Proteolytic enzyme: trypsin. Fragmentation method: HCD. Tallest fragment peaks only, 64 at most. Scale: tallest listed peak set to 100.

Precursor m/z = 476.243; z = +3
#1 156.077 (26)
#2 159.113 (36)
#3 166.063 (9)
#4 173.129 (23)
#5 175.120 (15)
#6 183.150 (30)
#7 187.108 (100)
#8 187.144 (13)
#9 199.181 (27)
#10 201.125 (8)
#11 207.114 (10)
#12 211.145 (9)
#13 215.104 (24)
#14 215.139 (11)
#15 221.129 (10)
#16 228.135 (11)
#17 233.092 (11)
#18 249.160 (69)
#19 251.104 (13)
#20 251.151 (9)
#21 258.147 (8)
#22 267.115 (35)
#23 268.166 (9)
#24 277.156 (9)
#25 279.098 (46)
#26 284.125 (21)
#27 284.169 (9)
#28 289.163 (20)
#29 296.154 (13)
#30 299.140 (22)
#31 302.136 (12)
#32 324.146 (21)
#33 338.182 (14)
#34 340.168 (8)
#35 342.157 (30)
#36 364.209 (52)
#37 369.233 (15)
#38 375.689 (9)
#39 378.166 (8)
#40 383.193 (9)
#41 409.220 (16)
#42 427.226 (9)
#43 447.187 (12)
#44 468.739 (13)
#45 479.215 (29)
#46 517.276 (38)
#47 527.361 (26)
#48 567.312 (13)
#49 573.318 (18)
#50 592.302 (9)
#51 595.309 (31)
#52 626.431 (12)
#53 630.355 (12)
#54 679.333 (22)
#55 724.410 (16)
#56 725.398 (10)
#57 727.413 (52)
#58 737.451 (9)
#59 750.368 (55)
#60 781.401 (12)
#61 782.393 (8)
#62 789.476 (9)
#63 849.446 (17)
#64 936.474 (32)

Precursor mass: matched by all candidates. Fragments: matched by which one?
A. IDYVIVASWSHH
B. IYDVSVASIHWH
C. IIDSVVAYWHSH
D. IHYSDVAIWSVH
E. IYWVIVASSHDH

IYDVSVASIHWH, candidate B.

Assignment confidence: 99%
Matched peaks: 156.08 is y1, 342.16 is y2, 479.22 is y3, 592.30 is y4, 679.33 is y5, 340.17 is y5^2+, 750.37 is y6, 375.69 is y6^2+, 849.45 is y7, 936.47 is y8, 468.74 is y8^2+, 277.16 is b2, 324.15 is y2-H2O, 249.16 is a2, 258.15 is internal-SVA, 284.13 is internal-DVS-H2O, 302.14 is internal-DVS, 338.18 is internal-SIH, 378.17 is internal-YDV, 409.22 is internal-ASIH